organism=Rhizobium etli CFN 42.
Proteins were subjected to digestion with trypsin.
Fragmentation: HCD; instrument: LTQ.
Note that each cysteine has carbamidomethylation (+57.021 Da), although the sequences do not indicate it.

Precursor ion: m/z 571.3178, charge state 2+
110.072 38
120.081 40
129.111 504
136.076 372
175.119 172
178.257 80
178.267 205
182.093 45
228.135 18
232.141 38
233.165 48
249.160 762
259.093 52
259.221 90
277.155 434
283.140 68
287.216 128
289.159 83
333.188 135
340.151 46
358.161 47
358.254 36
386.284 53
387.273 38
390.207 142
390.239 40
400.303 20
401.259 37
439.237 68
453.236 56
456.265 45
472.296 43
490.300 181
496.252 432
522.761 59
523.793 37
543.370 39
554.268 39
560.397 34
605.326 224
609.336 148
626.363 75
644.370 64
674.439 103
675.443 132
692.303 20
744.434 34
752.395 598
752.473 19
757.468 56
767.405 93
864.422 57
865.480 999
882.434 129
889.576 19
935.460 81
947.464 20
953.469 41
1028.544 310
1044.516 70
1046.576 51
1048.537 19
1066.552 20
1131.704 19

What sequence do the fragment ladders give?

Precursor at m/z 571.3178 and 2+, hence neutral mass 1140.621 Da.

Start at 19.018 (water plus a proton) and follow the y series from the C-terminus:
y1 175.119: +156.101 = R
y? 490.300: +315.181 = an open gap
y? 605.326: +115.026 = D
y? 752.395: +147.069 = F
y? 865.480: +113.085 = L/I
y? 1028.544: +163.064 = Y
Remainder from the last y ion to MH+: 113.08 = L/I

Reading the b ions from the N-terminus, with a proton (1.007) as the start:
b2 277.155: +276.148 = a gap that could be L/I + Y
b3 390.239: +113.084 = L/I

The steps fix LYLFD(315.181 Da)R, where a mass stands for residues that they leave open. Read L as L or I.

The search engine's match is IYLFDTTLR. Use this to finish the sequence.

- TTL: calculated 315.179, observed 315.181
Peptide mass: 1140.618 Da (calculated).

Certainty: high
Peaks accounted for: y7 865.480; a2 249.160; y6 752.395; b2 277.155; immonium Y 136.076; y8 1028.544; y5 605.326; y4 490.300; y1 175.119; immonium F 120.081; b3 390.239